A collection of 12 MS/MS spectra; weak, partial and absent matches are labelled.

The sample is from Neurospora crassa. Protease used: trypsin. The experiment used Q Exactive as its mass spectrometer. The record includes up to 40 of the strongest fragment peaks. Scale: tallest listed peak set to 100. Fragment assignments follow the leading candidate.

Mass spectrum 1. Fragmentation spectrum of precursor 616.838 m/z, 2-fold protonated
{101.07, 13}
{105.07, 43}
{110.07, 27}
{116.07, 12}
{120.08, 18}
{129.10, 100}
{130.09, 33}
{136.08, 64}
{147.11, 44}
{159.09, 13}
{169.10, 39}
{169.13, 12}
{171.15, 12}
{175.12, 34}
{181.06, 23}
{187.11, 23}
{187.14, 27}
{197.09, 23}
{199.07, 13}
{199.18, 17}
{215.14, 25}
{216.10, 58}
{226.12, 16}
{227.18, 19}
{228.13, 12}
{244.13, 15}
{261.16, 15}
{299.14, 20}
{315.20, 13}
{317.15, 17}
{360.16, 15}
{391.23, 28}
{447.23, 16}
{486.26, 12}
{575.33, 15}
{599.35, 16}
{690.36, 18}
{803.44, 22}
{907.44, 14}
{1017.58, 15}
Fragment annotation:
- y1 +K, 147.11
- y2 +N, 261.16
- y3 +W, 447.23
- y4 +K, 575.33
- y5 +D, 690.36
- y6 +L, 803.44
- y8 +TL, 1017.58
- b2 +SQ, 216.10
- b3 +T, 317.15
- y1-H2O, 129.10
- y1-NH3, 130.09
- y2-NH3, 244.13
- b2-NH3, 199.07
- b3-H2O, 299.14
- immonium Q, 101.07
- immonium W, 159.09
Top hit: SQTLLDKWNK (confidence 99%)
Protein: PWWP domain-containing protein (crf4-3, Q7SH45)
Location: 514-523
Observed mass: 1231.661 Da
Stretches of unproven order: S1-Q2

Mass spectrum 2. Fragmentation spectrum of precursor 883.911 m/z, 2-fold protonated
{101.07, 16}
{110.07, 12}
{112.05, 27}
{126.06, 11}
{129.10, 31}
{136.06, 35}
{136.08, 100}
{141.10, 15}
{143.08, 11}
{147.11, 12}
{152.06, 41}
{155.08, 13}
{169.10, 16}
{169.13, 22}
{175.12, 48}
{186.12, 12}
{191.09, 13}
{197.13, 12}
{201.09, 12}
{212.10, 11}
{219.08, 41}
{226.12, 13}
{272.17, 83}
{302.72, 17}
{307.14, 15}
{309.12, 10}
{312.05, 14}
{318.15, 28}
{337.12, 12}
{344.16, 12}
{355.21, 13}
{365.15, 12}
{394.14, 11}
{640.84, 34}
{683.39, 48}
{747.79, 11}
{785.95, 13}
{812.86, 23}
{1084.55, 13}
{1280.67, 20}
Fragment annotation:
- y1 +R, 175.12
- y7, 683.39
- b2 +SM, 219.08
- b3 +V, 318.15
- y12-H3PO4, 1084.55
- y14-H3PO4, 1280.67
- y14-H3PO4^2, 640.84
- a2, 191.09
Top hit: SMVAPVS(ph)GSSTPGPSVAR (confidence 35%) or SMVAPVSGSST(ph)PGPSVAR (confidence 25%) or SMVAPVSGS(ph)STPGPSVAR (confidence 20%) or SMVAPVSGSS(ph)TPGPSVAR (confidence 15%)
The doubt is over which residue is modified.
Protein: Intermediate filament protein (NCU03937, Q7RZC0)
Location: 567-584
Observed mass: 1765.807 Da

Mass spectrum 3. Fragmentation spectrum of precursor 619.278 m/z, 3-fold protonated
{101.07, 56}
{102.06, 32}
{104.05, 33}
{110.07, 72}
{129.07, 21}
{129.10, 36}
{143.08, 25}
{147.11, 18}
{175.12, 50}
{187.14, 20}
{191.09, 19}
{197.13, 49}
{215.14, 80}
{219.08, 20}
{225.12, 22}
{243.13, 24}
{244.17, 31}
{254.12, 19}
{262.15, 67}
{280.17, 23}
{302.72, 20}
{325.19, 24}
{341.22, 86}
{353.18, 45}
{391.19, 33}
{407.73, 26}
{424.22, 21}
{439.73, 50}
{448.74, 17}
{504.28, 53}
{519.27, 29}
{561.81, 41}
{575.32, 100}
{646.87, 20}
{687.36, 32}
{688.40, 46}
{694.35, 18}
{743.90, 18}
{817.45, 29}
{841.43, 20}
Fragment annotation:
- y1 +R, 175.12
- y2 +S, 262.15
- y3 +E, 391.19
- y4 +L, 504.28
- y5 +A, 575.32
- y6 +I, 688.40
- y7 +E, 817.45
- immonium Q, 101.07
- immonium E, 102.06
- immonium M, 104.05
Top hit: SNTGPQGVS(ph)MEIALESR (confidence 60%) or S(ph)NTGPQGVSMEIALESR (confidence 25%) or SNT(ph)GPQGVSMEIALESR (confidence 5%)
The doubt is over which residue is modified.
Protein: Protein transporter sec72 (NCU07658, Q7SAX4)
Location: 1061-1077
Observed mass: 1854.812 Da

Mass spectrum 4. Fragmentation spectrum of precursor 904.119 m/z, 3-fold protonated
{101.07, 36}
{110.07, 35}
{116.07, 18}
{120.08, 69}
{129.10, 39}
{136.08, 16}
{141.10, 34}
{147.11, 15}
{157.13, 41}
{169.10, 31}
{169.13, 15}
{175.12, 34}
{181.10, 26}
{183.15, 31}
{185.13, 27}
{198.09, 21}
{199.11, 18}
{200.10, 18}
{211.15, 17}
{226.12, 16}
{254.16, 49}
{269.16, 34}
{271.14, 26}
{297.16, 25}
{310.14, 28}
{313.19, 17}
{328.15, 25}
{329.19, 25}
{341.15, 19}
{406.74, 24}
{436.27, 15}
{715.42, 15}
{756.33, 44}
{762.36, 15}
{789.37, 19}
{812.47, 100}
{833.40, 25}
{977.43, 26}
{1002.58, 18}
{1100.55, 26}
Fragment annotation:
- y1 +R, 175.12
- y7, 715.42
- y8 +P, 812.47
- y8^2, 406.74
- b3-H2O, 198.09
- b4-H2O, 297.16
- a2, 101.07
- immonium H, 110.07
Top hit: AGSVENLAALLHM(ox)HST(ph)AVPPAALTSR (confidence 30%) or AGSVENLAALLHM(ox)HS(ph)TAVPPAALTSR (confidence 25%)
The doubt is over which residue is modified.
Observed mass: 2709.335 Da

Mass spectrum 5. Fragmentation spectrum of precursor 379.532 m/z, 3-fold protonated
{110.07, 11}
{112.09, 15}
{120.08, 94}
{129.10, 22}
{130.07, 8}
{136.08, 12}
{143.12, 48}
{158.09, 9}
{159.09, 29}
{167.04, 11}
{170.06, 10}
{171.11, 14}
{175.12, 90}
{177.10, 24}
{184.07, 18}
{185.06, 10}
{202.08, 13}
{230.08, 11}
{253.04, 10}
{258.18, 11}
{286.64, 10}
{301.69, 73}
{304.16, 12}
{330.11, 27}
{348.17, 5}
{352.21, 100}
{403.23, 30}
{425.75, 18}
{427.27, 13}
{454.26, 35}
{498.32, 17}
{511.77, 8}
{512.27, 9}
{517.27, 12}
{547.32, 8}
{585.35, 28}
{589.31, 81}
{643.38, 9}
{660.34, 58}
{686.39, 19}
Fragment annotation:
- y1 +R, 175.12
- y4^2 +ALR, 258.18
- y5^2 +S, 301.69
- y6^2 +T, 352.21
- y7^2 +F, 425.75
- y8^2 +G, 454.26
- y9^2 +D, 511.77
- b2 +ND, 230.08
- y1-NH3, 158.09
- y3-NH3, 427.27
- y4-NH3, 498.32
- y5-NH3, 585.35
- y6-NH3, 686.39
- a2, 202.08
- immonium R-NH3, 112.09
- immonium F, 120.08
- y9^2 iso1, 512.27
Top hit: NDGFTSALRR (confidence 99%)
Protein: Mitochondrial DNA replication protein YHM2 (NCU01689, V5INK3)
Location: 56-65
Observed mass: 1135.574 Da
Stretches of unproven order: A7-R9

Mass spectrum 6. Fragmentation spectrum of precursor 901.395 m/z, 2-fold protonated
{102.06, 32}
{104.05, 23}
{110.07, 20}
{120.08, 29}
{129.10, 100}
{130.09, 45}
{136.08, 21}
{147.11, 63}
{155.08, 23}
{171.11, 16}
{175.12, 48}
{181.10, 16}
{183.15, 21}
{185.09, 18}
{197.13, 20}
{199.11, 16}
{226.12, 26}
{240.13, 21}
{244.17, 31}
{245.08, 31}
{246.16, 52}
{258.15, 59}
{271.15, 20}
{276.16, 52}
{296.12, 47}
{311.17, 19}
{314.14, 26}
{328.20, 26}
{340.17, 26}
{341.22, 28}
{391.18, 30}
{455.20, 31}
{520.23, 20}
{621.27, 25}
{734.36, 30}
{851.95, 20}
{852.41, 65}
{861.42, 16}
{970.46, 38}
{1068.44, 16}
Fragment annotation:
- y1 +K, 147.11
- y2 +E, 276.16
- y3 +D, 391.18
- y4 +E, 520.23
- y5 +T, 621.27
- y6 +L, 734.36
- b2 +RN, 271.15
- b9, 1068.44
- y1-H2O, 129.10
- y1-NH3, 130.09
- y2-H2O, 258.15
- b3-H3PO4, 340.17
- b4-H3PO4, 455.20
- b9-H3PO4, 970.46
- precursor-H3PO4^2, 852.41
- int(ED), 245.08
- immonium E, 102.06
Top hit: RNS(ph)DTSVLDLTEDEK (confidence 95%)
Protein: Pal1-domain-containing protein (NCU00687, Q7SHW7)
Location: 174-188
Observed mass: 1800.775 Da
Stretches of unproven order: R1-N2, S3-D9

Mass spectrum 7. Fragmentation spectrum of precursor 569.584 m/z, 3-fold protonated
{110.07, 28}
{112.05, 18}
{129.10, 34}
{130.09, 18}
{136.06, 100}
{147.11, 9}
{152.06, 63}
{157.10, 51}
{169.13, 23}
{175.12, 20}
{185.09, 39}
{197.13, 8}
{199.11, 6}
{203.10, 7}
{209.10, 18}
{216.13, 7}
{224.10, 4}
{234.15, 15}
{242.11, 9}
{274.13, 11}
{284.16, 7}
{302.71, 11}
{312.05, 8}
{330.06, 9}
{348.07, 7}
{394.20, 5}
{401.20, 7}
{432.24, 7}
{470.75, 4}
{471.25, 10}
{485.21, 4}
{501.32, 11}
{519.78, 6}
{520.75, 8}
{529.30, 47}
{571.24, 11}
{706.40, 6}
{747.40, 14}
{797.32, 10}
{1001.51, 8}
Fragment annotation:
- y1 +K, 147.11
- y2 +S, 234.15
- y4 +PT, 432.24
- y5 +P, 529.30
- b2 +SP, 185.09
- b3 +V, 284.16
- y1-H2O, 129.10
- y1-NH3, 130.09
- y2-H2O, 216.13
- a2, 157.10
- immonium H, 110.07
Top hit: SPVSSSGGHNTS(ph)PPTSK (confidence 45%) or SPVSSSGGHNT(ph)SPPTSK (confidence 15%) or SPVSS(ph)SGGHNTSPPTSK (confidence 10%) or SPVS(ph)SSGGHNTSPPTSK (confidence 10%)
The doubt is over which residue is modified.
Observed mass: 1705.730 Da

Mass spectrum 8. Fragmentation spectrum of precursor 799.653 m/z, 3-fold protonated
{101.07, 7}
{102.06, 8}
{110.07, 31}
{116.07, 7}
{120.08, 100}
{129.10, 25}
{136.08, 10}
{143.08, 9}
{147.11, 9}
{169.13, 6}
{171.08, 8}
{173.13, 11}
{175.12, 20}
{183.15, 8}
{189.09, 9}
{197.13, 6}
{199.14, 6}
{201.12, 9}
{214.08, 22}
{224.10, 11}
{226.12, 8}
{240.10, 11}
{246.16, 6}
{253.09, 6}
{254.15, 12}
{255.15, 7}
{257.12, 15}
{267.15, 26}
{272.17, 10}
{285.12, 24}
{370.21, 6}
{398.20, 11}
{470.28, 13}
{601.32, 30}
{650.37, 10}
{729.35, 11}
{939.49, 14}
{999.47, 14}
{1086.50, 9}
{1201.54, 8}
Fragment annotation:
- y1 +R, 175.12
- y2 +P, 272.17
- y4 +PT, 470.28
- y5 +M, 601.32
- y8 +PWD, 999.47
- y9 +S, 1086.50
- y10 +D, 1201.54
- y2-NH3, 255.15
- b3-H3PO4, 214.08
- b4-H3PO4, 285.12
- b5-H3PO4, 398.20
- int(DH), 253.09
- immonium H, 110.07
- immonium F, 120.08
Top hit: SGS(ph)ALFADDDHDSPWDMPTPR (confidence 60%) or S(ph)GSALFADDDHDSPWDMPTPR (confidence 35%)
The doubt is over which residue is modified.
Protein: Sorting nexin mvp1 (vsp-1, Q7SB97)
Location: 39-59
Observed mass: 2395.937 Da

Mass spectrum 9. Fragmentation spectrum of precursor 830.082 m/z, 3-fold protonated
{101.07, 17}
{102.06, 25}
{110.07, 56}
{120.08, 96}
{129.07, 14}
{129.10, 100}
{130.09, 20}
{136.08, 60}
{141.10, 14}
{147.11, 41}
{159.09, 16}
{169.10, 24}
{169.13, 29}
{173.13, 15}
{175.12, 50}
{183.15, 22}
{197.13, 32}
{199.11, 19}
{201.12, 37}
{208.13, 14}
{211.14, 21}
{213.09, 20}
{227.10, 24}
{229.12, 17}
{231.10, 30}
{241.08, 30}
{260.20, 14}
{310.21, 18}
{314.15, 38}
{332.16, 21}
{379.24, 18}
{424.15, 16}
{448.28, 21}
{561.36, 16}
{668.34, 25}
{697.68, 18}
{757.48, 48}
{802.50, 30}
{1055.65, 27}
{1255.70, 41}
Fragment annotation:
- y1 +K, 147.11
- y2 +I, 260.20
- y4 +ST, 448.28
- y5 +I, 561.36
- y7 +PV, 757.48
- y7^2, 379.24
- y11, 1055.65
- y1-H2O, 129.10
- y1-NH3, 130.09
- b2-H2O, 241.08
- a1, 102.06
- a2, 231.10
- int(LPV), 310.21
- immonium H, 110.07
- immonium Y, 136.08
Top hit: EEGGSLLYHEASC(cam)GAGLPVISTIK (confidence 90%)
Protein: Homoserine dehydrogenase (NCU03935, Q7RZC2)
Location: 138-161
Observed mass: 2487.224 Da
Stretches of unproven order: E1-C13, G14-L17, P18-V19, S21-T22

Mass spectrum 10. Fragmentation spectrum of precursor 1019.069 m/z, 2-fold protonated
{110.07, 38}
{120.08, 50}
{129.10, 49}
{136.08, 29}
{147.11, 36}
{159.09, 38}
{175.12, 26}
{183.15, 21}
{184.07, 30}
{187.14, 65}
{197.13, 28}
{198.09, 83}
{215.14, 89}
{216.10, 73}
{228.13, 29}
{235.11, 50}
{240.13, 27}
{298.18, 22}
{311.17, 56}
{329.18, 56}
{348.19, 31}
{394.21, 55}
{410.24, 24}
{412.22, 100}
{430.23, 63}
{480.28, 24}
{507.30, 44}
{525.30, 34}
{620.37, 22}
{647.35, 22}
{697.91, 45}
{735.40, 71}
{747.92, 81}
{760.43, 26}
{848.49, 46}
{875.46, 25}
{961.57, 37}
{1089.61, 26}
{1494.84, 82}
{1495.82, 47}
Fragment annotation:
- y1 +K, 147.11
- y5, 647.35
- y6 +I, 760.43
- y7 +D, 875.46
- y13, 1494.84
- y13^2, 747.92
- b2 +TL, 215.14
- b3 +N, 329.18
- b4 +T, 430.23
- y1-H2O, 129.10
- b2-H2O, 197.13
- b3-H2O, 311.17
- b4-H2O, 412.22
- b5-H2O, 525.30
- a2, 187.14
- int(NT-H2O), 198.09
- int(NT), 216.10
- int(LN), 228.13
- int(PPAQ), 394.21
- int(PAQL), 410.24
- int(PPAQL), 507.30
- int(PPAQLL), 620.37
Top hit: TLNTLPPAQLLDILQQMK (confidence 90%)
Protein: Polyadenylation factor subunit CstF64 (NCU03311, Q7SEN3)
Location: 154-171
Observed mass: 2036.123 Da
Stretches of unproven order: T1-L2, P6-L11, L14-M17

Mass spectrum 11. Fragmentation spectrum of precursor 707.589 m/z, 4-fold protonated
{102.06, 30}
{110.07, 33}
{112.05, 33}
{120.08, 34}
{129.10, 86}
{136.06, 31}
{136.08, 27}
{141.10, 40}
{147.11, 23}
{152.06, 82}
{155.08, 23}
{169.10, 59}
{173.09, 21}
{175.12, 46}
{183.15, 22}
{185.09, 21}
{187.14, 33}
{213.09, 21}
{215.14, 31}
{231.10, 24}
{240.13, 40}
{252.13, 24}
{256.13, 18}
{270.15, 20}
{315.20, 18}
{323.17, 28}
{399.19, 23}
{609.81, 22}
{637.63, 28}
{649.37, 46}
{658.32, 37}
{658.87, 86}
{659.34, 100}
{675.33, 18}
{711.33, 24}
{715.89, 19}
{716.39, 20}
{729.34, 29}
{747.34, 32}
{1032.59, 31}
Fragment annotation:
- y1 +K, 147.11
- y3 +PA, 315.20
- y7, 747.34
- y27^4, 675.33
- b7, 729.34
- y1-H2O, 129.10
- y7-H3PO4, 649.37
- y11-H3PO4, 1032.59
- y15-H3PO4^2, 715.89
- b2-H2O, 240.13
- b3-H2O^2, 185.09
- b7-H2O, 711.33
- a1, 102.06
- int(TPA-H2O), 252.13
- int(PAS), 256.13
- int(TPA), 270.15
- int(ETPA), 399.19
- y15-H3PO4^2 iso1, 716.39
Top hit: EKEEAAAPAATETPATEPASKPPAS(ph)PAK (confidence 60%)
Observed mass: 2826.327 Da

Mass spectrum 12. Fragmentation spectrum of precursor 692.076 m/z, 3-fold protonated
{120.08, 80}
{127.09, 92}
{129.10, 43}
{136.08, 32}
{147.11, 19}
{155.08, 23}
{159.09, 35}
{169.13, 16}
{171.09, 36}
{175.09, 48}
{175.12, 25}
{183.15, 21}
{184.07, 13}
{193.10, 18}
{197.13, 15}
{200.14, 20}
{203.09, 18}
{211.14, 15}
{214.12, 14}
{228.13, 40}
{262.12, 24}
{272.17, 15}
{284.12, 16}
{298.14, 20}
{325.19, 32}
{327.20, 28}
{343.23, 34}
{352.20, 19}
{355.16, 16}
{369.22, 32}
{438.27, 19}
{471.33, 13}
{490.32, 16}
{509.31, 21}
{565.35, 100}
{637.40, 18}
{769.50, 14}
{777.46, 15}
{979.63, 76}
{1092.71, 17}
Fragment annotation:
- y1 +K, 147.11
- y3 +PV, 343.23
- y4 +K, 471.33
- y9, 979.63
- y9^2, 490.32
- y10 +L, 1092.71
- b2 +AM, 203.09
- y1-H2O, 129.10
- a2, 175.09
- int(GPE), 284.12
- int(PEA), 298.14
- int(PLN), 325.19
- int(VLN), 327.20
- int(GPEA), 355.16
- int(LPLN), 438.27
- int(PLNLA), 509.31
- int(PLNLAK), 637.40
Top hit: AMGPEAVLNVLPLNLAKPVK (confidence 90%)
Protein: Ribosomal RNA-processing protein 12 (NCU01675, Q1K5H7)
Location: 448-467
Observed mass: 2073.206 Da
Stretches of unproven order: A1-M2, G3-V10, P12-A16, P18-V19